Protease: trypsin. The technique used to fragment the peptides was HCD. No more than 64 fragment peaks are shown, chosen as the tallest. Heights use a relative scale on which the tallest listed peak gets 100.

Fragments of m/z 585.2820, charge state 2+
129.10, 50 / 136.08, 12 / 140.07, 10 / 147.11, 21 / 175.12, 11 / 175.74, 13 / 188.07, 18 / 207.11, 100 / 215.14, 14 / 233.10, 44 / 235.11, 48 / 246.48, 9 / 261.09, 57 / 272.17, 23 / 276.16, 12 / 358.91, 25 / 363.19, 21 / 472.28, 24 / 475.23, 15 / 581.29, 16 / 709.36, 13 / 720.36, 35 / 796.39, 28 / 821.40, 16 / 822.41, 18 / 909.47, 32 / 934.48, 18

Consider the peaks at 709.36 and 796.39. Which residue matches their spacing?
A residue mass of 87.03, that of serine (S), matches the observed gap of 87.03.

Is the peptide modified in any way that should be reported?
Nope.

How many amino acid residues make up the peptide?
A total of 10 residues.

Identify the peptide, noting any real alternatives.
1. MELSQFATDK: 99%

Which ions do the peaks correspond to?
261.09: b2
129.10: y1-H2O
233.10: a2
909.47: y8
796.39: y7
147.11: y1
363.19: y3
581.29: y5
709.36: y6

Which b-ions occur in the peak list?
b2.

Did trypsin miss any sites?
No missed sites.

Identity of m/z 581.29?
The ion at m/z 581.29 is y5, corresponding to the last 5 residues (FATDK), charge 1+.